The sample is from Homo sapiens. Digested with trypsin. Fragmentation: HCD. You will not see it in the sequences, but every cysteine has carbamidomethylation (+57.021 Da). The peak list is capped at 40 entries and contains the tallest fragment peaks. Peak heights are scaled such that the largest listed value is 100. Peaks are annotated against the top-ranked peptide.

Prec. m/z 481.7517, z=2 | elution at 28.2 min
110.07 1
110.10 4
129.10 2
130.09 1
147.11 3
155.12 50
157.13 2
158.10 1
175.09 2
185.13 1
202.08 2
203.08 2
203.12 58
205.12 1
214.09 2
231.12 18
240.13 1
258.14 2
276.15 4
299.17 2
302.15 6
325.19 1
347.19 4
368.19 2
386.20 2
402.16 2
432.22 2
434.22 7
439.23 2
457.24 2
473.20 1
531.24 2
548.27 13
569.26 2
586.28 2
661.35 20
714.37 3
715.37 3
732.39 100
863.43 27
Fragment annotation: 147.11: y1, 276.15: y2, 347.19: y3, 434.22: y4, 548.27: y5, 661.35: y6, 732.39: y7, 863.43: y8, 432.22: y8++, 231.12: b2, 302.15: b3, 129.10: y1-H2O, 130.09: y1-NH3, 258.14: y2-H2O, 531.24: y5-NH3, 714.37: y7-H2O, 715.37: y7-NH3, 203.12: a2, 157.13: int AL-CO, 175.09: int MA-CO, 185.13: int AL, 202.08: int NS, 203.08: int MA, 299.17: int ALN, 386.20: int ALNS, 402.16: int NSAE
Hits:
- VMALNSAEK [99%]
PTMs: none
Chemical formula: C40H71N11O14S
Theoretical neutral mass: 961.4903 Da
Mass error: -1.5 ppm
Backbone bonds with an ion: 8 of 8
Protein match: TBC1 domain family member 7 (TBC1D7, Q9P0N9)
Location: 250-258
Protein's organism: Homo sapiens
Observed mass: 961.489 Da
Residues the ladder does not order: none